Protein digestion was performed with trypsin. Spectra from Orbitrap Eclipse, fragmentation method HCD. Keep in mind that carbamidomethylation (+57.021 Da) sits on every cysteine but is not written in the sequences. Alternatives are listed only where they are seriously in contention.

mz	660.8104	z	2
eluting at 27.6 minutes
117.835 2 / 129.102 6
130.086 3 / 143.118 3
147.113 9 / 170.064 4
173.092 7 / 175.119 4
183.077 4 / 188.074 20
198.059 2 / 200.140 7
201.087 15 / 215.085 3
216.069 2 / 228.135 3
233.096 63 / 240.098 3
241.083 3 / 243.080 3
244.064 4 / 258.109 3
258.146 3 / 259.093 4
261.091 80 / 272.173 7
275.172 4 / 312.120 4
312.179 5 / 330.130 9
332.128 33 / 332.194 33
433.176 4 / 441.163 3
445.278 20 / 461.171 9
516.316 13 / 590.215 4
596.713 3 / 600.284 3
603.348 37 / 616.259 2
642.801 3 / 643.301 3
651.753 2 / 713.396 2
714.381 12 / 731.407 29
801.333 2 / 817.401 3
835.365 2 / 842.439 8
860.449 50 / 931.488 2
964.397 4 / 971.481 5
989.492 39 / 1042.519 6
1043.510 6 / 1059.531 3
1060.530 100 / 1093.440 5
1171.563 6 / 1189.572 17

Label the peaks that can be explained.
147.113 y1; 275.172 y2; 332.194 y3; 445.278 y4; 516.316 y5; 603.348 y6; 731.407 y7; 860.449 y8; 989.492 y9; 1060.530 y10; 1189.572 y11; 261.091 b2; 332.128 b3; 461.171 b4; 590.215 b5; 129.102 y1-H2O; 130.086 y1-NH3; 258.146 y2-NH3; 713.396 y7-H2O; 714.381 y7-NH3; 842.439 y8-H2O; 971.481 y9-H2O; 1042.519 y10-H2O; 1043.510 y10-NH3; 1171.563 y11-H2O; 243.080 b2-H2O; 233.096 a2; 433.176 a4; 173.092 int EA-CO; 183.077 int EA-H2O; 201.087 int EA; 240.098 int EQ-H2O; 241.083 int EE-H2O; 258.109 int EQ; 259.093 int EE; 312.120 int EAE-H2O; 330.130 int EAE

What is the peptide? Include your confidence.
MEAEEQSALGQK (99%)

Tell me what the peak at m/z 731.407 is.
The peak at m/z 731.407 is assigned to y7, which represents the last 7 residues (QSALGQK), charge 1+.

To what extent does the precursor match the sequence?
From the calculated m/z, 660.8086, an error of +2.7 ppm follows.

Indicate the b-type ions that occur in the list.
b2, b3, b4 and b5.

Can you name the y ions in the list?
y1, y2, y3, y4, y5, y6, y7, y8, y9, y10 and y11.